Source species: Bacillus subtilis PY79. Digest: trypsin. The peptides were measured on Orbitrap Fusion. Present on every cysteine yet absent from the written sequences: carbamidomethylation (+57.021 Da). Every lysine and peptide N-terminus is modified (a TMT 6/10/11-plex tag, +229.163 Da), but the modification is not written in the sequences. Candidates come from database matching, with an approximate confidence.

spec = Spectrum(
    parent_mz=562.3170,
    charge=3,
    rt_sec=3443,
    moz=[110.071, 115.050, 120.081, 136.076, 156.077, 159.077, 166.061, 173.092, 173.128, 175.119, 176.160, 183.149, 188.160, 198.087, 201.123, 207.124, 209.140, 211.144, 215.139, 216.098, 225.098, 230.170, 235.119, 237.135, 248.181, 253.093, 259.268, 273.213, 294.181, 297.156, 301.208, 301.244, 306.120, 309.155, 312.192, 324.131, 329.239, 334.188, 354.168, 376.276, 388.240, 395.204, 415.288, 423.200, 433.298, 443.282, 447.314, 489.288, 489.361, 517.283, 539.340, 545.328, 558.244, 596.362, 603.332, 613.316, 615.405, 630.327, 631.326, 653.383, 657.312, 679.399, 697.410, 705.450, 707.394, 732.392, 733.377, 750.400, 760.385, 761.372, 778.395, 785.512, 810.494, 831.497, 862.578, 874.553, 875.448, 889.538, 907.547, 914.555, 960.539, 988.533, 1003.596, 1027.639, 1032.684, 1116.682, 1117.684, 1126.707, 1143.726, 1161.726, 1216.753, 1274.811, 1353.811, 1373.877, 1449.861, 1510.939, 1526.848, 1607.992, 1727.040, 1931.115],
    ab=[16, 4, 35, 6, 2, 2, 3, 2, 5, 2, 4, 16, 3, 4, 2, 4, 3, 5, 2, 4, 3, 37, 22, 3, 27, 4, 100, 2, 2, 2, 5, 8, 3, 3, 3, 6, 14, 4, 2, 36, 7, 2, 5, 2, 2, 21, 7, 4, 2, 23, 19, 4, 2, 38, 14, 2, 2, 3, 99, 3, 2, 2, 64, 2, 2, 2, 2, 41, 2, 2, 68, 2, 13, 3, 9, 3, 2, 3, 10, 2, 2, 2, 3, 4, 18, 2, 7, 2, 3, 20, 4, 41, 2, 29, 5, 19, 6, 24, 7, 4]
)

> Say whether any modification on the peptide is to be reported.
Negative.

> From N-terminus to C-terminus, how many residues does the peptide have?
Peptide length = 11 residues.

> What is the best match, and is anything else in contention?
  ASENFPITGYK (prob. 99%)

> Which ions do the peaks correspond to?
mz,ion
120.081,imm F
136.076,imm Y
159.077,int(TG)
183.149,int(PI-CO)
211.144,int(PI)
215.139,int(IT)
230.170,tag ion
273.213,a1
294.181,int(PIT-H2O)
301.208,b1
312.192,int(PIT)
376.276,y1
388.240,b2
489.288,a3
517.283,b3
539.340,y2
596.362,y3
603.332,a4
613.316,b4-H2O
631.326,b4
679.399,y4-H2O
697.410,y4
750.400,a5
760.385,b5-H2O
761.372,b5-NH3
778.395,b5
810.494,y5
875.448,b6
889.538,y6-H2O
907.547,y6
960.539,a7
988.533,b7

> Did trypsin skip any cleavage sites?
Zero.

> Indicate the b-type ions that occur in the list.
b1, b2, b3, b4, b5, b6 and b7.

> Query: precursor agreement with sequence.
Error in ppm: +3.2 (calculated m/z 562.3152).